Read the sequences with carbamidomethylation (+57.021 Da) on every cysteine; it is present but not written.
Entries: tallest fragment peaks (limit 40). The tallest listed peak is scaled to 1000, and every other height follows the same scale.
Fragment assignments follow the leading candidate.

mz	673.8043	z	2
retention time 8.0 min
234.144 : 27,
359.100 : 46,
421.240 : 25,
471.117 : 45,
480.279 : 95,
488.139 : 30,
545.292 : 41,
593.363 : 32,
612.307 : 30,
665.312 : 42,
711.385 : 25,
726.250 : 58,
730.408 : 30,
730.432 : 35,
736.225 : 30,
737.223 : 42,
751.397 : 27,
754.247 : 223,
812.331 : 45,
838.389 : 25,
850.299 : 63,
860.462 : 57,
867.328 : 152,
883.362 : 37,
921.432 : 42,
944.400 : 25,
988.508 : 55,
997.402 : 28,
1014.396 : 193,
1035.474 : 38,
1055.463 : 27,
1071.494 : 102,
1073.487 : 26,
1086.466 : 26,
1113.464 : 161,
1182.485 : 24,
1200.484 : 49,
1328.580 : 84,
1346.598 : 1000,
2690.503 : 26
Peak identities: {"234.144": "y2", "480.279": "y4", "593.363": "y5", "730.432": "y6", "988.508": "y8", "545.292": "y9++", "359.100": "b3", "488.139": "b4", "754.247": "b6", "867.328": "b7", "1014.396": "b8", "1113.464": "b9", "1200.484": "b10", "421.240": "y7-H2O++", "471.117": "b4-NH3", "736.225": "b6-H2O", "737.223": "b6-NH3", "850.299": "b7-NH3", "1182.485": "b10-H2O", "726.250": "a6", "1346.598": "prec"}
Candidate: CN[-17.0265]TEEHIFVSK
Confidence in the match: 90%
Chemical formula: C58H87N15O20S; Share of listed intensity explained: 77%; Backbone bonds with an ion: 9 of 10; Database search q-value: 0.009; Source protein: Lysosome-associated membrane glycoprotein 1 (Lamp1, P11438); Position in protein: 327-337; Organism: Mus musculus; Order not fixed by the main ion series: C1-N2

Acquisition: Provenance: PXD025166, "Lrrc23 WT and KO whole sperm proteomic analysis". The sample was sourced from Mus musculus. The enzyme used for digestion was trypsin. The instrument in this experiment was timsTOF Pro.